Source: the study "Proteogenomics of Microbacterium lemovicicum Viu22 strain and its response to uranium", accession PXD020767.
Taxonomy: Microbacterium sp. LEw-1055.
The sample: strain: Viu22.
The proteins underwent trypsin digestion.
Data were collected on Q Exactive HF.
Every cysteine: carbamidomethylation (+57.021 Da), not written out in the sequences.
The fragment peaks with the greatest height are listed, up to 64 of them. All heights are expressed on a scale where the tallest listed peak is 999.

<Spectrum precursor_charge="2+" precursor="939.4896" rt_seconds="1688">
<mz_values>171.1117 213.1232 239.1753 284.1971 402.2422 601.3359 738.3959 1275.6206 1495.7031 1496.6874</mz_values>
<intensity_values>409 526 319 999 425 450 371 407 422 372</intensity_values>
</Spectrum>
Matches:
* VAIVGYGSQGHAHAQNLR (90%)
Modified residues: none
Precursor mass error: -0.5 ppm
Explained intensity: 74%
Assigned peaks:
y3	402.2422
y5	601.3359
y6	738.3959
y12	1275.6206
y14	1495.7031
b2	171.1117
b3	284.1971